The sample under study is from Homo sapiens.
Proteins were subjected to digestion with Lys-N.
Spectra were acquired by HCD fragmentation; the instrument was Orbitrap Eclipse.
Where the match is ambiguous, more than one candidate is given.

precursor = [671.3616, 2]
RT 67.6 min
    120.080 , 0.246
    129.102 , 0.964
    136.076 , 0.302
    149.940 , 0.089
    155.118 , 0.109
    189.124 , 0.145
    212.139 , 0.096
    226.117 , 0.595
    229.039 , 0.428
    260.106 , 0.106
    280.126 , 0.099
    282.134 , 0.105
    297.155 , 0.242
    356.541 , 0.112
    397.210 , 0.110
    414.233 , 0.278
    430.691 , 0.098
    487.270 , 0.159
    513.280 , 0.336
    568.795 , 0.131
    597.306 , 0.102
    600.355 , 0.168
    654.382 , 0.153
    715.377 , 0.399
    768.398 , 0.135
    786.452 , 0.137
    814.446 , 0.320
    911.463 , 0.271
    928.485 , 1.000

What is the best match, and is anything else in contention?
KVC[Carbamidomethyl]VLDVNPQAV
How sure: confident

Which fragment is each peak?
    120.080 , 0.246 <none>
    129.102 , 0.964 <none>
    136.076 , 0.302 <none>
    149.940 , 0.089 <none>
    155.118 , 0.109 <none>
    189.124 , 0.145 <y2>
    212.139 , 0.096 <none>
    226.117 , 0.595 <internal PQ>
    229.039 , 0.428 <none>
    260.106 , 0.106 <internal VC[Carbamidomethyl]>
    280.126 , 0.099 <none>
    282.134 , 0.105 <none>
    297.155 , 0.242 <internal PQA>
    356.541 , 0.112 <none>
    397.210 , 0.110 <y4-NH3>
    414.233 , 0.278 <y4>
    430.691 , 0.098 <none>
    487.270 , 0.159 <b4>
    513.280 , 0.336 <b9^2>
    568.795 , 0.131 <b10-NH3^2>
    597.306 , 0.102 <none>
    600.355 , 0.168 <b5>
    654.382 , 0.153 <none>
    715.377 , 0.399 <b6>
    768.398 , 0.135 <none>
    786.452 , 0.137 <a7>
    814.446 , 0.320 <b7>
    911.463 , 0.271 <b8-NH3>
    928.485 , 1.000 <b8>